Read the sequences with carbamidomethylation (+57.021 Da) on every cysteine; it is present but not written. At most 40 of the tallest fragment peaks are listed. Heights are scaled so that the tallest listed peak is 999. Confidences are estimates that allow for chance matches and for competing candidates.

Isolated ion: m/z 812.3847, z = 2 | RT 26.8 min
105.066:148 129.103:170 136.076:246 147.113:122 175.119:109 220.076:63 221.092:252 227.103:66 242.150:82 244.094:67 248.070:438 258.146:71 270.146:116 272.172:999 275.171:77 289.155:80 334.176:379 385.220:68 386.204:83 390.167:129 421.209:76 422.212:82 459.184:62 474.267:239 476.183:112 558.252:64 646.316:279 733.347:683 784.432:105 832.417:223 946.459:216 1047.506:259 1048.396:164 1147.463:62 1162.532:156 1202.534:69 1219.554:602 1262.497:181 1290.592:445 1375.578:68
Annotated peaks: y1+ +K at 147.113; y2+ +Q at 275.171; y4+ +AQ at 474.267; y6+ +GD at 646.316; y7+ +S at 733.347; y8+ +V at 832.417; y9+ +N at 946.459; y10+ +T at 1047.506; y11+ +D at 1162.532; y12+ +G at 1219.554; y13+ +A at 1290.592; b2+ +YG at 221.092; b3+ +I at 334.176; y1-H2O+ at 129.103; y2-NH3+ at 258.146; y3-H2O+ at 385.220; y3-NH3+ at 386.204; y12-NH3+ at 1202.534; int GIA at 242.150; int AGD at 244.094; imm Y at 136.076
Proposed peptide: YGIAGDTNVSGDAQQK
Confidence in the match: 99%
Close rivals: none found
Elemental formula: C67H106N20O27
Calculated mass: 1622.7536 Da
Precursor error: +0.8 ppm
Bond coverage: 12 of 15
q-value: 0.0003
Protein: Fructose-1,6-bisphosphatase isozyme 2 (LOC116299279, A0A6P8I5E0)
Residues whose order the peaks leave open: Y1-G2, G11-D12, A13-Q14

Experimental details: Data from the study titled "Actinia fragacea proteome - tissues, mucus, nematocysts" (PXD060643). Organism of origin: Actinia fragacea. The sample: extract: SDT buffer protein extract, trypsin digest. Proteins were cut into peptides with trypsin. Tandem mass spectra were obtained on Q Exactive HF by means of HCD fragmentation.